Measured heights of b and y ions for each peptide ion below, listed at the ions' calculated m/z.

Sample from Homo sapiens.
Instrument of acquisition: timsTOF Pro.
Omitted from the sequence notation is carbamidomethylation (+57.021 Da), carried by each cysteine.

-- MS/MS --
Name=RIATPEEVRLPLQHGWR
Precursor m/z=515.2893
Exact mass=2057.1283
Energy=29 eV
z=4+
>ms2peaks
270.1924(16) [b2],
278.1429(304) [y4 2+],
341.2296(226) [b3],
342.1722(276) [y5 2+],
361.1983(110) [y2],
399.2112(36) [b7 2+],
418.2197(1000) [y3],
442.2773(244) [b4],
526.7960(495) [b9 2+],
555.2786(304) [y4],
583.3380(157) [b10 2+],
631.3674(142) [y10 2+],
631.8644(185) [b11 2+],
668.3726(164) [b6],
683.3372(196) [y5],
688.4064(196) [b12 2+],
695.8887(126) [y11 2+],
752.4357(187) [b13 2+],
760.4100(137) [y12 2+],
796.4213(57) [y6],
797.4152(171) [b7],
808.9364(205) [y13 2+],
893.4741(69) [y7],
896.4836(103) [b8],
1006.5581(93) [y8]

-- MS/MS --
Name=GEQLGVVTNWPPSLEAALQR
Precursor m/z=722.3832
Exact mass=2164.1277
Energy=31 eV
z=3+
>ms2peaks
315.1299(353) [b3],
428.2140(188) [b4],
485.2354(316) [b5],
487.2987(365) [y4],
541.3036(1000) [y10 2+],
558.3358(262) [y5],
584.3038(188) [b6],
683.3723(229) [b7],
687.3784(287) [y6],
784.4199(246) [b8],
800.4625(250) [y7],
887.4945(143) [y8],
898.4629(180) [b9],
984.5472(41) [y9],
1054.5604(197) [y19 2+],
1081.6000(37) [y10],
1084.5422(234) [b10]

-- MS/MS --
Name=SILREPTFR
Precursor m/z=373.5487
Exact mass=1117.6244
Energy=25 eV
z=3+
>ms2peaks
201.1234(58) [b2],
322.1874(548) [y2],
399.2294(478) [b7 2+],
459.7614(1000) [y7 2+],
470.3085(381) [b4],
516.3035(749) [y8 2+],
520.2878(658) [y4],
599.3511(626) [b5],
649.3304(239) [y5]

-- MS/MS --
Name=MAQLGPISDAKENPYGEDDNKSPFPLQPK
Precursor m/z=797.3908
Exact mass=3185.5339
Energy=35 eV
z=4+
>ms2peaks
244.1656(580) [y2],
331.1435(1000) [b3],
413.7447(665) [y7 2+],
444.2275(713) [b4],
457.2607(830) [y8 2+],
501.2490(745) [b5],
578.3297(282) [y10 2+],
582.3610(511) [y5],
621.3134(606) [b12 2+],
693.3566(117) [y12 2+],
711.3858(399) [b7],
757.8779(473) [y13 2+],
798.4178(106) [b8],
826.4822(324) [y7],
836.9036(463) [b16 2+],
867.9203(431) [y15 2+],
913.4448(431) [b9],
913.5142(388) [y8],
916.4467(468) [y16 2+],
1041.6091(526) [y9],
1137.5555(356) [y20 2+],
1195.0690(282) [y21 2+],
1238.5850(48) [y22 2+],
1241.6195(708) [b12],
1615.7784(239) [b15]

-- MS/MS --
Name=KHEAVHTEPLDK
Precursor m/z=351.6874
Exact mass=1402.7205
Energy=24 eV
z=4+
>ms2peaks
262.1397(776) [y2],
266.1612(322) [b2],
375.2238(357) [y3],
466.2408(1000) [b4],
472.2766(455) [y4],
702.3668(301) [y6]

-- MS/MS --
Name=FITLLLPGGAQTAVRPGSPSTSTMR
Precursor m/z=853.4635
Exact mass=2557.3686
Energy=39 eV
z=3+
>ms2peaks
261.1598(480) [b2],
362.2074(407) [b3],
390.1895(450) [y7 2+],
475.2915(381) [b4],
588.3755(658) [b5],
701.4597(320) [b6],
788.3990(1000) [y15 2+],
852.4283(208) [y17 2+],
880.9390(468) [y18 2+],
929.4655(377) [y19 2+],
986.0074(428) [y20 2+],
1020.4778(190) [y10],
1042.5494(442) [y21 2+],
1099.0916(338) [y22 2+],
1149.6154(333) [y23 2+],
1176.5790(147) [y11]

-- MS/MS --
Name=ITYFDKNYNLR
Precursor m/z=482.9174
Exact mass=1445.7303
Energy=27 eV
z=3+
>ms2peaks
215.1390(329) [b2],
402.2459(342) [y3],
404.2272(133) [y6 2+],
535.2749(600) [y8 2+],
565.3093(288) [y4],
616.8066(1000) [y9 2+],
667.3304(788) [y10 2+],
679.3522(571) [y5],
807.4471(371) [y6],
922.4741(371) [y7],
1069.5425(433) [y8]

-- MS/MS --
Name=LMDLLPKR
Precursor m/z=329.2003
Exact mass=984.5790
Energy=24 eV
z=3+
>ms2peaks
303.2139(1000) [y2],
360.1588(500) [b3],
400.2667(782) [y3],
513.3508(424) [y4],
626.4348(394) [y5],
741.4617(541) [y6]

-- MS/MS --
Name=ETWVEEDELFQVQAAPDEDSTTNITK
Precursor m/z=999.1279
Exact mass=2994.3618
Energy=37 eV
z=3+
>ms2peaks
417.1768(298) [b3],
475.2875(971) [y4],
516.2453(456) [b4],
576.3351(474) [y5],
610.7857(684) [y11 2+],
645.2878(362) [b5],
646.3043(532) [y12 2+],
677.3828(515) [y6],
745.8521(228) [y14 2+],
764.4149(403) [y7],
774.3304(392) [b6],
795.3863(614) [y15 2+],
859.4156(281) [y16 2+],
879.4418(152) [y8],
889.3574(193) [b7],
932.9498(357) [y17 2+],
989.4918(292) [y18 2+],
1008.4844(170) [y9],
1018.4000(579) [b8],
1123.5114(310) [y10],
1131.4840(474) [b9],
1220.5641(1000) [y11],
1240.5692(415) [y22 2+],
1278.5525(275) [b10],
1291.6012(251) [y12],
1362.6383(175) [y13],
1490.6969(211) [y14],
1505.6794(263) [b12]

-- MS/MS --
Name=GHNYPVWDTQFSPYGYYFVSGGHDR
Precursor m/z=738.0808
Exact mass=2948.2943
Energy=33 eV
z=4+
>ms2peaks
364.1777(534) [y7 2+],
472.1939(344) [b4],
484.2263(350) [y4],
541.2477(448) [y5],
569.2466(374) [b5],
628.2798(288) [y6],
629.2860(528) [y11 2+],
668.3151(730) [b6],
710.8177(540) [y12 2+],
727.3482(552) [y7],
759.3441(1000) [y13 2+],
765.3441(251) [b13 2+],
802.8600(509) [y14 2+],
854.3944(245) [b7],
874.4166(325) [y8],
876.3943(570) [y15 2+],
969.4213(135) [b8],
1037.4800(503) [y9],
1038.4497(276) [b17 2+],
1141.5005(129) [y19 2+]

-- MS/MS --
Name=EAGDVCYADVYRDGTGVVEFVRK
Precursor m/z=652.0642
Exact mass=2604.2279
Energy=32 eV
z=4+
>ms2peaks
339.7003(282) [y5 2+],
373.1354(340) [b4],
389.2345(372) [y6 2+],
402.2823(167) [y3],
438.7687(305) [y7 2+],
467.2794(257) [y8 2+],
517.8033(213) [y9 2+],
549.3508(542) [y4],
603.8275(257) [y11 2+],
632.2344(262) [b6],
678.3933(1000) [y5],
681.8781(233) [y12 2+],
763.4097(268) [y13 2+],
777.4617(478) [y6],
812.9439(398) [y14 2+],
865.3597(133) [b16 2+],
870.4574(380) [y15 2+],
876.5302(161) [y7],
905.9760(553) [y16 2+],
933.5516(167) [y8],
981.3618(69) [b9],
987.5076(222) [y17 2+],
1034.5994(29) [y9],
1067.5229(262) [y18 2+],
1091.6207(32) [y10]

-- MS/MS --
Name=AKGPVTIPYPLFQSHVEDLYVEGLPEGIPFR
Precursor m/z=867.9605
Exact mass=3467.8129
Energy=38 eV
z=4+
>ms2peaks
257.1608(258) [b3],
322.1874(210) [y2],
354.2136(227) [b4],
408.2242(546) [y7 2+],
419.2401(525) [y3],
464.7662(192) [y8 2+],
512.7949(154) [b10 2+],
532.3242(364) [y4],
554.3297(109) [b6],
589.3456(399) [y5],
667.4138(69) [b7],
706.9005(199) [b13 2+],
718.3882(180) [y6],
815.4410(1000) [y7],
818.9459(140) [b15 2+],
868.4802(69) [b16 2+],
916.9751(236) [y16 2+],
927.5298(170) [b9],
928.5251(92) [y8],
985.5045(121) [y17 2+],
985.5466(123) [y9],
990.5149(340) [b18 2+],
1047.0569(284) [b19 2+],
1114.5891(225) [y10],
1128.5886(300) [b20 2+],
1137.6666(45) [b11],
1178.1228(248) [b21 2+],
1242.6442(234) [b22 2+],
1271.1548(182) [b23 2+],
1271.6525(203) [y22 2+],
1327.6969(151) [b24 2+],
1606.8369(73) [y28 2+]

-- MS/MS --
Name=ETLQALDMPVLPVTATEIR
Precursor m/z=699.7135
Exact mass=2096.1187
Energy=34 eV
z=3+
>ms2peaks
543.2773(979) [b5],
589.3304(594) [y5],
690.3781(552) [y6],
771.3883(1000) [b7],
789.4465(219) [y7],
886.4993(896) [y8],
999.5833(469) [y9]